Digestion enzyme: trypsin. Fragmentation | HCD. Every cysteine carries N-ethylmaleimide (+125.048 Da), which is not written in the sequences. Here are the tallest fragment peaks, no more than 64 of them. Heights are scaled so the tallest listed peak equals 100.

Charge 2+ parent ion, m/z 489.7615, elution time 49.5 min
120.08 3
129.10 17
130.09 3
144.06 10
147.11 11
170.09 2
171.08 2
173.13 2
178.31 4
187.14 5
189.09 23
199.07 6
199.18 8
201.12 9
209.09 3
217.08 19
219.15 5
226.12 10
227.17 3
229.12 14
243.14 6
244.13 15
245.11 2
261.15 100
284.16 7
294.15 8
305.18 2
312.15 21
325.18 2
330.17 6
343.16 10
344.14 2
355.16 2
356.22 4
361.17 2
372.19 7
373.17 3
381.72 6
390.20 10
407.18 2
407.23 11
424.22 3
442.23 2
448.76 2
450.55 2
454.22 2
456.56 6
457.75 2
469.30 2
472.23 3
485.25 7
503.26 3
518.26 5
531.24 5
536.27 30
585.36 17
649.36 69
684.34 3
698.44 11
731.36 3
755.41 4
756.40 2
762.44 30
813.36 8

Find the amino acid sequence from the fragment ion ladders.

From precursor m/z 489.7615 and charge 2+, the neutral mass comes to 977.508 Da.

Series: y; read from: C-terminus; start: water plus a proton (19.018):
y1 147.11: +128.09 = K
y2 294.15: +147.04 = M(+15.99)
y3 407.23: +113.08 = L/I
y4 536.27: +129.04 = E
y5 649.36: +113.09 = L/I
y6 762.44: +113.08 = L/I
Intact peptide (MH+) less the final y ion: 216.08 = maybe D + T, or E + S; order not shown

b series, reading in from the N-terminus, initial value a proton (1.007):
b2 217.08: +216.07 = maybe D + T, or E + S; order not shown
b3 330.17: +113.09 = L/I

Putting the steps together: <gap 216.07>LLELM[Oxidation]K. This is not a full sequence. L stands for leucine or isoleucine, which have the same mass.

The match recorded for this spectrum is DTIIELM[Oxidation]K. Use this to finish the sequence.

216.07 = DT (calculated 216.075)
The whole peptide comes to 977.510 Da, against 977.508 measured.

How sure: very strong
Fragment annotation: y1 at 147.11, y2 at 294.15, y3 at 407.23, y4 at 536.27, y5 at 649.36, y5++ at 325.18, y6 at 762.44, y6++ at 381.72, b2 at 217.08, b3 at 330.17, y1-H2O at 129.10, y1-NH3 at 130.09, y4-H2O at 518.26, y5-CH4SO at 585.36, y6-CH4SO at 698.44, b2-H2O at 199.07, b3-H2O at 312.15, a2 at 189.09, II-CO internal at 199.18, II internal at 227.17, IIE internal at 356.22, IIEL internal at 469.30